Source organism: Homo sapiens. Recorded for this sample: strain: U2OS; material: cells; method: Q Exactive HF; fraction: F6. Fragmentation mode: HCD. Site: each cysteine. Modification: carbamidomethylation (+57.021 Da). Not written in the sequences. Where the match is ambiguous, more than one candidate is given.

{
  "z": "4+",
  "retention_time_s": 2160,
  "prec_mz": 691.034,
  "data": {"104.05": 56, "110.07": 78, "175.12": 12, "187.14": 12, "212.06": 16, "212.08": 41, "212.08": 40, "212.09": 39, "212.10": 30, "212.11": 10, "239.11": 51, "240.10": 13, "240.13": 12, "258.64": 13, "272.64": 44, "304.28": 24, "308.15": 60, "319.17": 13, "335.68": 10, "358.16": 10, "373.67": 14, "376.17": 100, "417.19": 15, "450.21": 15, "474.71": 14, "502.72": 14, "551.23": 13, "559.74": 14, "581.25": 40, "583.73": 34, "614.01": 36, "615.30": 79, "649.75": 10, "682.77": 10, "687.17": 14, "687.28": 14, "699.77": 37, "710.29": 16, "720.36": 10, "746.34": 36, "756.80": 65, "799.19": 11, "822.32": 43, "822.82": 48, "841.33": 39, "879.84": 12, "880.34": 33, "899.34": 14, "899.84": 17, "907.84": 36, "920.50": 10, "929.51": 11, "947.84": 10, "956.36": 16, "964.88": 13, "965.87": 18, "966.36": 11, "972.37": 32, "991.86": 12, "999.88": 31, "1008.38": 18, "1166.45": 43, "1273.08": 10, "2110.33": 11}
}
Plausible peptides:
  THHPAAMSNGNMNTMGHMMEMMGSR, probability 99%
Mods: none | Molecular formula: C107H173N37O35S7 | Monoisotopic mass: 2760.0940 Da | Bond coverage: 19 of 24 | Protein: Cyclic AMP-responsive element-binding protein 5 (CREB5, Q02930) | Order not shown by the fragments: T1-H2, P4-A5, T14-M15, G16-H17, G23-S24
Peak annotations:
175.12,y1
319.17,y3
450.21,y4
581.25,y5
710.29,y6
841.33,y7
972.37,y8
1166.45,y10
583.73,y10²⁺
699.77,y12²⁺
756.80,y13²⁺
822.32,y14²⁺
907.84,y16²⁺
964.88,y17²⁺
1008.38,y18²⁺
239.11,b2
376.17,b3
272.64,b5²⁺
615.30,b6
308.15,b6²⁺
746.34,b7
373.67,b7²⁺
417.19,b8²⁺
502.72,b10²⁺
559.74,b11²⁺
899.34,y16-NH3²⁺
956.36,y17-NH3²⁺
999.88,y18-NH3²⁺
358.16,b3-H2O
551.23,b11-NH3²⁺
240.13,int. PAA
104.05,M immonium
110.07,H immonium
822.82,y14²⁺ M+1
899.84,y16-NH3²⁺ M+1